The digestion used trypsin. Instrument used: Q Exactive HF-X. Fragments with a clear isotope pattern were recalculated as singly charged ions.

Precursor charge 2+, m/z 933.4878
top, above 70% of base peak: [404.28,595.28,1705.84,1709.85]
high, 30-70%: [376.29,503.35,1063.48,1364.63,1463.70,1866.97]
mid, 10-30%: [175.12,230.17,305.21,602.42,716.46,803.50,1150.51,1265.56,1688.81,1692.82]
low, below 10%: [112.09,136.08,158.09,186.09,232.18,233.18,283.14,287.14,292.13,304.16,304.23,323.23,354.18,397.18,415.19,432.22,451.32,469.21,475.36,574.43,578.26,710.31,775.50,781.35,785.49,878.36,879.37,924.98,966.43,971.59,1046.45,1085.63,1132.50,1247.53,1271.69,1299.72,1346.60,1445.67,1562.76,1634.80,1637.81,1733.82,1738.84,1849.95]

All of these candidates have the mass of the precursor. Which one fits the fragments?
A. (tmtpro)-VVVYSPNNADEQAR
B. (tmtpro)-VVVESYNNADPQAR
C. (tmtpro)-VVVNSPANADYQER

Answer C: (tmtpro)-VVVNSPANADYQER.

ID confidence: 99%
Assignments: 112.09 -> imm R-NH3 | 136.08 -> imm Y | 158.09 -> y(1)-NH3 | 175.12 -> y(1) | 186.09 -> internal AN | 283.14 -> internal PAN | 287.14 -> y(2)-NH3 | 292.13 -> internal YQ | 304.16 -> y(2) | 305.21 -> cleaved tag | 354.18 -> internal PANA | 376.29 -> a(1) | 404.28 -> b(1) | 415.19 -> y(3)-NH3 | 432.22 -> y(3) | 469.21 -> internal PANAD | 475.36 -> a(2) | 503.35 -> b(2) | 574.43 -> a(3) | 578.26 -> y(4)-NH3 | 595.28 -> y(4) | 602.42 -> b(3) | 710.31 -> y(5) | 716.46 -> b(4) | 775.50 -> a(5) | 781.35 -> y(6) | 785.49 -> b(5)-H2O | 803.50 -> b(5) | 878.36 -> y(7)-NH3 | 966.43 -> y(8) | 971.59 -> b(7) | 1046.45 -> y(9)-NH3 | 1063.48 -> y(9) | 1085.63 -> b(8) | 1132.50 -> y(10)-H2O | 1150.51 -> y(10) | 1247.53 -> y(11)-NH3 | 1271.69 -> b(10) | 1346.60 -> y(12)-NH3 | 1445.67 -> y(13)-NH3